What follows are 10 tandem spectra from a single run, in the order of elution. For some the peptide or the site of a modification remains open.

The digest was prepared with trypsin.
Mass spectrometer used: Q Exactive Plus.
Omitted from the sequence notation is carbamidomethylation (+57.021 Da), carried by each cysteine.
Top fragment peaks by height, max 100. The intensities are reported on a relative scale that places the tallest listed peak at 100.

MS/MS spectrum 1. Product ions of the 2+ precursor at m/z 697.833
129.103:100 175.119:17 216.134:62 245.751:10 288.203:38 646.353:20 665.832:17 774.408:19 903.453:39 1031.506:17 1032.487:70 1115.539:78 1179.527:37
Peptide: SKM[+15.9949]EEQTQQ[+0.9840]IR
Match probability: 70%
Next best: SKM[+15.9949]EEQTQ[+0.9840]QIR, 25%
The doubt is over which residue is modified.
Fragment annotation for the first candidate:
175.119: y(1)
288.203: y(2)
646.353: y(5)
774.408: y(6)
903.453: y(7)
1032.487: y(8)
1179.527: y(9)
216.134: b(2)
1115.539: y(9)-CH4SO
665.832: precursor-CH4SO²⁺

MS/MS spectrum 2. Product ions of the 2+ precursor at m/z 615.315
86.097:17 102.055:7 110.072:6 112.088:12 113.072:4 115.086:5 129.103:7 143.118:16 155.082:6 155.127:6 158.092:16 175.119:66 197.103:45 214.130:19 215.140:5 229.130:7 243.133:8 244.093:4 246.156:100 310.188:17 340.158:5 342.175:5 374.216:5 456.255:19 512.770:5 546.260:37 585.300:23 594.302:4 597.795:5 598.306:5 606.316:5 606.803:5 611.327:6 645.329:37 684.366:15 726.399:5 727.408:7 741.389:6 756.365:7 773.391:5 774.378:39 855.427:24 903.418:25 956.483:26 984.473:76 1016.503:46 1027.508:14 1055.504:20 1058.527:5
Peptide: GRLEEVGNQ[+0.9840]AR
Match probability: 98%
Next best: none in contention
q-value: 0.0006
Fragment annotation:
175.119: y(1)
246.156: y(2)
546.260: y(5)
645.329: y(6)
774.378: y(7)
903.418: y(8)
1016.503: y(9)
214.130: b(2)
456.255: b(4)
585.300: b(5)
684.366: b(6)
741.389: b(7)
855.427: b(8)
984.473: b(9)
1055.504: b(10)
158.092: y(1)-NH3
229.130: y(2)-NH3
756.365: y(7)-H2O
197.103: b(2)-NH3
310.188: b(3)-NH3
956.483: a(9)
606.316: precursor-H2O²⁺
606.803: precursor-NH3²⁺
215.140: int(LE-CO)
243.133: int(LE)
244.093: int(NQ[+0.9840])
86.097: imm(L/I)
102.055: imm(E)
112.088: imm(R-NH3)

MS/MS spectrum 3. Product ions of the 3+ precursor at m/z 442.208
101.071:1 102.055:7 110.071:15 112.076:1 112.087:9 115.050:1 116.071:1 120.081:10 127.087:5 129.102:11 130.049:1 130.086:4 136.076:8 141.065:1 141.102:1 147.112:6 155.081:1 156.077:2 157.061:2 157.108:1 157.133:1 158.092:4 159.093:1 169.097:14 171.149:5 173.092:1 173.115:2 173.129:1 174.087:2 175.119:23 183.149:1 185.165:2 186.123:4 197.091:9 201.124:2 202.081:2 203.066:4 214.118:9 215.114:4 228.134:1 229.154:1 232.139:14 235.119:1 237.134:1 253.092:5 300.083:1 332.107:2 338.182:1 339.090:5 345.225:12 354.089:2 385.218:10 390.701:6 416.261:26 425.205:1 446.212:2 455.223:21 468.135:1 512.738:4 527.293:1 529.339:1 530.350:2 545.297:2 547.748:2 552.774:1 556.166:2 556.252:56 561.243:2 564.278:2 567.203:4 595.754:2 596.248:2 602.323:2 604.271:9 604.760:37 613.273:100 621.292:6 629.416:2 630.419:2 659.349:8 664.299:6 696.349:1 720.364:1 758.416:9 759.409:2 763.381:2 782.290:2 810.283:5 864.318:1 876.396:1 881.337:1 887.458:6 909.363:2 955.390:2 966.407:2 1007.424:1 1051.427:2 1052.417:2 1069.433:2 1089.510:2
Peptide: VNSDEVGGEALGR with a sodium ion in place of a proton (+21.982 Da); the site is not settled
Match probability: 90%
Next best: none in contention
Fragment annotation:
175.119: y(1)
232.139: y(2)
345.225: y(3)
173.115: y(3)²⁺
416.261: y(4)
545.297: y(5)
602.323: y(6)
659.349: y(7)
758.416: y(8)
455.223: y(9)²⁺
512.738: y(10)²⁺
556.252: y(11)²⁺
613.273: y(12)²⁺
214.118: b(2)
567.203: b(5)
909.363: b(9)
157.108: y(1)-H2O
158.092: y(1)-NH3
215.114: y(2)-NH3
527.293: y(5)-H2O
446.212: y(9)-H2O²⁺
1007.424: y(10)-NH3
547.748: y(11)-NH3²⁺
604.271: y(12)-H2O²⁺
604.760: y(12)-NH3²⁺
197.091: b(2)-NH3
186.123: a(2)
115.050: int(GG)
174.087: int(NS-CO)
202.081: int(NS)
203.066: int(SD)
354.089: int(SDE[+21.9819])
468.135: int(NSDE[+21.9819])
102.055: imm(E)
112.087: imm(R-NH3)
159.093: y(1)-NH3 isotope

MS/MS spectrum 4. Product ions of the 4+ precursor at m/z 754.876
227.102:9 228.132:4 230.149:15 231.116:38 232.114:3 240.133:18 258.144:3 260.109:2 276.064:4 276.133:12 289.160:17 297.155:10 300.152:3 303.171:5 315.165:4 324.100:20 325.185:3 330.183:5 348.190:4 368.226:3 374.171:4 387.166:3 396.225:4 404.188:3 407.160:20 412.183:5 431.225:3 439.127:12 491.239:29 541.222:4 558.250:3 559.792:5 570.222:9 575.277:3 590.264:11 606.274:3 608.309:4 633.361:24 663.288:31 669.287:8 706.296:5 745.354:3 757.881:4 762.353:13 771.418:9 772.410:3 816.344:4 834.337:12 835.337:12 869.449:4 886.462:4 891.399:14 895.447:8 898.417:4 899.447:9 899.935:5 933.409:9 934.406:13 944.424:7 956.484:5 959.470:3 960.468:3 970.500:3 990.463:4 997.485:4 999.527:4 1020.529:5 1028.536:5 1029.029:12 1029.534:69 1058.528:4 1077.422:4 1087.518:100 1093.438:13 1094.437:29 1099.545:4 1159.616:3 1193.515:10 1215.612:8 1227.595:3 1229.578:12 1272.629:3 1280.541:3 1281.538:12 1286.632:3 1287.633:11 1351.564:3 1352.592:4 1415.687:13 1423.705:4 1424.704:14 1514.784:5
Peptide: MVVTKPEGQEQFQVAEKPVEVGDGMQR
Match probability: 99%
Next best: none in contention
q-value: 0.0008
Fragment annotation:
491.239: y(4)
606.274: y(5)
663.288: y(6)
762.353: y(7)
891.399: y(8)
990.463: y(9)
1087.518: y(10)
1215.612: y(11)
608.309: y(11)²⁺
1415.687: y(13)
757.881: y(14)²⁺
895.447: y(16)²⁺
959.470: y(17)²⁺
1229.578: y(22)²⁺
231.116: b(2)
330.183: b(3)
431.225: b(4)
970.500: b(9)
1099.545: b(10)
1227.595: b(11)
956.484: b(17)-H2O²⁺
300.152: int(VAE)
412.183: int(PEGQ)
541.222: int(PEGQE)
669.287: int(PEGQEQ)

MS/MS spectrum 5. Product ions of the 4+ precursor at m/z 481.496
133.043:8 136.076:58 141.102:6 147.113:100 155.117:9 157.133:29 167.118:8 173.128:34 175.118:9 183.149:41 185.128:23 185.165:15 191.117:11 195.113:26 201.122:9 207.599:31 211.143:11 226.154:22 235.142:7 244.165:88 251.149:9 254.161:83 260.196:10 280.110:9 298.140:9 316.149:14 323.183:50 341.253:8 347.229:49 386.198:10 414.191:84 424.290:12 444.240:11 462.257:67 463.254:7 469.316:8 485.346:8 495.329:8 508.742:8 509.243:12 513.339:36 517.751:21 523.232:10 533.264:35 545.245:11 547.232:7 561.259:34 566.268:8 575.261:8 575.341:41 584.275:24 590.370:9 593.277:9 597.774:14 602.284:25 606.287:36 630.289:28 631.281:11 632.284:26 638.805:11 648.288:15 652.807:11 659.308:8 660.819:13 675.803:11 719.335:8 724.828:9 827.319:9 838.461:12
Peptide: KVITAFNDGLNHLDSLK + a calcium ion in place of two protons (+37.947 Da) (site open)
Match probability: 90%
Next best: none in contention
Fragment annotation:
147.113: y(1)
260.196: y(2)
347.229: y(3)
462.257: y(4)
575.341: y(5)
575.261: y(10)²⁺
632.284: y(11)²⁺
341.253: b(3)
513.339: b(5)
606.287: b(11)²⁺
444.240: y(4)-H2O
211.143: b(2)-NH3
424.290: b(4)-H2O
495.329: b(5)-H2O
597.774: b(11)-NH3²⁺
485.346: a(5)
298.140: int(LDS-H2O)
316.149: int(LDS)

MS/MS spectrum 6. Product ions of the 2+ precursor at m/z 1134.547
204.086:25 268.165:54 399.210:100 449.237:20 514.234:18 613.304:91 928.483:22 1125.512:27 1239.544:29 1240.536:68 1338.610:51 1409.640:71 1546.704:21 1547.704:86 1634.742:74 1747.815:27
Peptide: ATLYALSHAVNSYFDVDHSR via the M+2 peak
Match probability: 90%
Next best: none in contention
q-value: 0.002
Fragment annotation:
399.210: y(3)
514.234: y(4)
613.304: y(5)
1125.512: y(9)
1239.544: y(10)
1338.610: y(11)
1409.640: y(12)
1546.704: y(13)
449.237: b(4)
928.483: b(9)
268.165: b(3)-H2O
1240.536: y(10) isotope
1547.704: y(13) isotope

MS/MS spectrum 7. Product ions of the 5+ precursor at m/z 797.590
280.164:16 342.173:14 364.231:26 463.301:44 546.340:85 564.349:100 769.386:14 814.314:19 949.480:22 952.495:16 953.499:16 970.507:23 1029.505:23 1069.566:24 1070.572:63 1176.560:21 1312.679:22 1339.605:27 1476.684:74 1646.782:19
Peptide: HLIVTPAGCGEQNM[+15.9949]IGMTPTVIAVHYLDQTEQWEK via the M+1 peak
Match probability: 30%
Next best: HLIVTPAGCGEQNMIGM[+15.9949]TPTVIAVHYLDQTEQWEK via the M+1 peak, 30%
The doubt is over which residue is modified.
Fragment annotation for the first candidate:
1176.560: y(9)
1339.605: y(10)
1476.684: y(11)
1646.782: y(13)
364.231: b(3)
463.301: b(4)
564.349: b(5)
949.480: b(9)
546.340: b(5)-H2O

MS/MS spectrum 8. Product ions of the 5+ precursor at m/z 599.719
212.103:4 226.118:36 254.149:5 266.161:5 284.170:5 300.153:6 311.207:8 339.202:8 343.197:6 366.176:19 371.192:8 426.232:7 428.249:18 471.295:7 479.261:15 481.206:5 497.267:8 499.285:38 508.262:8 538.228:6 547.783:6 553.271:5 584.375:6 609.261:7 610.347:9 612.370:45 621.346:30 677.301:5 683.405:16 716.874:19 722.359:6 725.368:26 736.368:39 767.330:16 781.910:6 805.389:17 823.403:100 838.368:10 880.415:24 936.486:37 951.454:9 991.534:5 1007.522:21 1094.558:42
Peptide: KIADALASAAGHLDDLPGALSALSDLH[+15.9949]AHK
Match probability: 65%
Next best: KIADALASAAGHLDDLPGALSALSDLHAH[+15.9949]K, 10%
The doubt is over which residue is modified.
Fragment annotation for the first candidate:
284.170: y(2)
508.262: y(4)
621.346: y(5)
736.368: y(6)
823.403: y(7)
936.486: y(8)
1007.522: y(9)
1094.558: y(10)
547.783: y(10)²⁺
716.874: y(14)²⁺
428.249: b(4)
499.285: b(5)
612.370: b(6)
683.405: b(7)
610.347: b(13)²⁺
725.368: b(15)²⁺
781.910: b(16)²⁺
266.161: y(2)-H2O
805.389: y(7)-H2O
584.375: a(6)
226.118: int(PGA)
300.153: int(IAD)
339.202: int(LPGA)
343.197: int(ALAS)
366.176: int(HLD)
371.192: int(IADA)
426.232: int(PGALS)
497.267: int(PGALSA)

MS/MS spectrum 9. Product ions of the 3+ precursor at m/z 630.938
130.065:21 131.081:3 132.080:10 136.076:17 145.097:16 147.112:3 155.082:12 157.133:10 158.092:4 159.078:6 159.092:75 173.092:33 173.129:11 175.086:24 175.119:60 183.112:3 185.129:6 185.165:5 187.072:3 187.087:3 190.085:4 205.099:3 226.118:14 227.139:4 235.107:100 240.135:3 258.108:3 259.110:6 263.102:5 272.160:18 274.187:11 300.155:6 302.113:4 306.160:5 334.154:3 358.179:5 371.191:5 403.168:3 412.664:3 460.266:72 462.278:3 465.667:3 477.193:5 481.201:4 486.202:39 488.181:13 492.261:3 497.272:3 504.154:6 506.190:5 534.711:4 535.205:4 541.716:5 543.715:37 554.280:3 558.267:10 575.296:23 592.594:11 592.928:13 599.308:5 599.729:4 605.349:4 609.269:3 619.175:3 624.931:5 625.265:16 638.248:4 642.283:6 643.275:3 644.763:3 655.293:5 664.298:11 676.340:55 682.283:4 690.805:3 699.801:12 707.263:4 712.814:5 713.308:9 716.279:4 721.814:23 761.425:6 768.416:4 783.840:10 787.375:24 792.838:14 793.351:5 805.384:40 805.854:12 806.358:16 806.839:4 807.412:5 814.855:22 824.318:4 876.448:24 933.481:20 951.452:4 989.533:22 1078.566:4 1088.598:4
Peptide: DFWDNLEKETDWVR plus a calcium ion in place of two protons (+37.947 Da), site not determined
Match probability: 90%
Next best: none in contention
Fragment annotation:
175.119: y(1)
274.187: y(2)
460.266: y(3)
575.296: y(4)
676.340: y(5)
805.384: y(6)
933.481: y(7)
664.298: y(10)²⁺
721.814: y(11)²⁺
814.855: y(12)²⁺
592.594: y(13)³⁺
263.102: b(2)
543.715: b(8)²⁺
716.279: b(11)²⁺
158.092: y(1)-NH3
558.267: y(4)-NH3
787.375: y(6)-H2O
655.293: y(10)-H2O²⁺
712.814: y(11)-H2O²⁺
713.308: y(11)-NH3²⁺
805.854: y(12)-H2O²⁺
534.711: b(8)-H2O²⁺
535.205: b(8)-NH3²⁺
707.263: b(11)-H2O²⁺
235.107: a(2)
624.931: precursor-H2O³⁺
625.265: precursor-NH3³⁺
302.113: int(WD)
306.160: int(FW-CO)
334.154: int(FW)
159.092: imm(W)
592.928: y(13)³⁺ isotope
806.358: y(12)-H2O²⁺ isotope

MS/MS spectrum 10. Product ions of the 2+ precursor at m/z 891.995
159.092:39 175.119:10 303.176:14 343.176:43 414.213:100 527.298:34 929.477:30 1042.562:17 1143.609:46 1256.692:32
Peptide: [+43.0058]-LWALLTIQQQLEQR
Match probability: 85%
Next best: none in contention
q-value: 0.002
Fragment annotation:
175.119: y(1)
303.176: y(2)
929.477: y(7)
1042.562: y(8)
1143.609: y(9)
1256.692: y(10)
343.176: b(2)
414.213: b(3)
527.298: b(4)
159.092: imm(W)